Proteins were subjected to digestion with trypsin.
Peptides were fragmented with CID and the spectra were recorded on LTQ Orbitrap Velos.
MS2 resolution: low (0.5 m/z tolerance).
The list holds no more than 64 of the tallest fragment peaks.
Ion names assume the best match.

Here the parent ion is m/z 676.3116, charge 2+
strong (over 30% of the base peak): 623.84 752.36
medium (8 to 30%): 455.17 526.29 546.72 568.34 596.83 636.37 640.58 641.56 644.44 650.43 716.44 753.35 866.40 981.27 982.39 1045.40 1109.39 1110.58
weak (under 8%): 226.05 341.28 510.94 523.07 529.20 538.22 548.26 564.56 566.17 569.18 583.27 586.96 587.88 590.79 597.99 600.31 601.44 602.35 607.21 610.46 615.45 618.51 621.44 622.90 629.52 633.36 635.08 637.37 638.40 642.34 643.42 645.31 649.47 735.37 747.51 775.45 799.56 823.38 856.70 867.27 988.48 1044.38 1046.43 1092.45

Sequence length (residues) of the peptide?
11 residues long.

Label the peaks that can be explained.
341.28 y(2), 455.17 y(3), 526.29 y(4), 752.36 y(6), 866.40 y(7), 981.27 y(8), 1109.39 y(9), 600.31 b(5), 735.37 y(6)-NH3, 1092.45 y(9)-NH3, 226.05 b(2)-NH3, 753.35 y(6) isotope, 867.27 y(7) isotope, 982.39 y(8) isotope, 1110.58 y(9) isotope

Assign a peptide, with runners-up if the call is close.
NQQDNPEANWK[+8.0142]
Confidence in the match: near certain, 99%
Alternative assignments: nothing close